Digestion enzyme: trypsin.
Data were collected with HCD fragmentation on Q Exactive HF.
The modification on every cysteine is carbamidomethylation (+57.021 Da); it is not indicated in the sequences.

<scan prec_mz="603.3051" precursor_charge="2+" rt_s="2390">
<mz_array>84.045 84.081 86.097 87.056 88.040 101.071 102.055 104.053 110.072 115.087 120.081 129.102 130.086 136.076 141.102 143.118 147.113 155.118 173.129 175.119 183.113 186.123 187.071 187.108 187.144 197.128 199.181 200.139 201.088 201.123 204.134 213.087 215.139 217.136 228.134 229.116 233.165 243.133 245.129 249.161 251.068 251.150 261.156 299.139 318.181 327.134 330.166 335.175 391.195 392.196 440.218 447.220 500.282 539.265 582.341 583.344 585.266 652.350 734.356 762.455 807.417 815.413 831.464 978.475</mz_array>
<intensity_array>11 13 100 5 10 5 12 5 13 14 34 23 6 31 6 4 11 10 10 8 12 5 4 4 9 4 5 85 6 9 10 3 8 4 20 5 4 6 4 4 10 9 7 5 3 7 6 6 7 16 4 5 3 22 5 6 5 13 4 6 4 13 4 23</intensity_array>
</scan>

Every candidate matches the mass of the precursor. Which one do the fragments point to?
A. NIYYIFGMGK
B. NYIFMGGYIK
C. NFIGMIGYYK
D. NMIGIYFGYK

NIYYIFGMGK, candidate A. A count of matched b and y ions gives 10 for A, 3 for B, 1 for C and 1 for D.

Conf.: near certain, 99%
Assignments:
84.08 → K-NH3 immonium
86.10 → L/I immonium
87.06 → a1+
104.05 → M immonium
120.08 → F immonium
129.10 → y1-H2O+
130.09 → y1-NH3+
136.08 → Y immonium
147.11 → y1+
186.12 → y2-H2O+
187.11 → y2-NH3+
200.14 → a2+
204.13 → y2+
228.13 → b2+
299.14 → int. YY-CO
318.18 → int. IFG
327.13 → int. YY
335.18 → y3+
391.20 → b3+
392.20 → y4+
440.22 → int. IYY
539.27 → y5+
652.35 → y6+
815.41 → y7+
978.48 → y8+